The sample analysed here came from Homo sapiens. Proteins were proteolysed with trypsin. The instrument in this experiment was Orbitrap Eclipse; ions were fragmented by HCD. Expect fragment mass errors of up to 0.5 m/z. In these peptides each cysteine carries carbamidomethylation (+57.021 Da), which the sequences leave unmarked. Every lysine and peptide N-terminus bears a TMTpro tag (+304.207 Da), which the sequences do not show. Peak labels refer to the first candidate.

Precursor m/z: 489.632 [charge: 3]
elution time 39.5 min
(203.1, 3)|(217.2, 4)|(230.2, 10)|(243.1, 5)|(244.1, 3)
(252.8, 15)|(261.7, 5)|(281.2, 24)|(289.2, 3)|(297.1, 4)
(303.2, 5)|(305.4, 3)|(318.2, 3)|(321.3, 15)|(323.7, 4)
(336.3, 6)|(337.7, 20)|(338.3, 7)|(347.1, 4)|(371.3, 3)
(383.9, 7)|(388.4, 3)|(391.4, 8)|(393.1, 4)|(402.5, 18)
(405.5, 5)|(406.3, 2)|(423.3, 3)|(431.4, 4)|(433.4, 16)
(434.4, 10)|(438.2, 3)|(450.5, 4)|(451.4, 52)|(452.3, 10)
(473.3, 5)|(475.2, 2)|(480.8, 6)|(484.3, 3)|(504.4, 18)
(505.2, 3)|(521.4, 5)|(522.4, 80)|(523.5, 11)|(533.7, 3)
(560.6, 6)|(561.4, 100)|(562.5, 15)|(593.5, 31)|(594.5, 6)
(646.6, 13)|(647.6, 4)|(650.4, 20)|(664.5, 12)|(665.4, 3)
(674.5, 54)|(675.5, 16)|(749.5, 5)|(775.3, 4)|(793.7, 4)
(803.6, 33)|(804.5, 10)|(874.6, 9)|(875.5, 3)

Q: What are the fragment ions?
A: 451.4: y1+ +K, 522.4: y2+ +A, 593.5: y3+ +A, 664.5: y4+ +A, 793.7: y5+ +E, 433.4: b1+ +Q, 504.4: b2+ +A, 561.4: b3+ +G, 674.5: b4+ +L, 337.7: b4++, 803.6: b5+ +E, 402.5: b5++, 874.6: b6+ +A, 252.8: b2++ or y2-H2O++, 452.3: y1+ isotope, 505.2: b2+ isotope, 523.5: y2+ isotope, 562.5: b3+ isotope, 594.5: y3+ isotope, 665.4: y4+ isotope, 675.5: b4+ isotope, 804.5: b5+ isotope, 875.5: b6+ isotope

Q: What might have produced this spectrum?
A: QAGLEAAAK
Chance of being right: 99%
Could also be: none

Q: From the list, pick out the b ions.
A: b1, b2, b3, b4, b5 and b6.

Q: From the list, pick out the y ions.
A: y1, y2, y3, y4 and y5.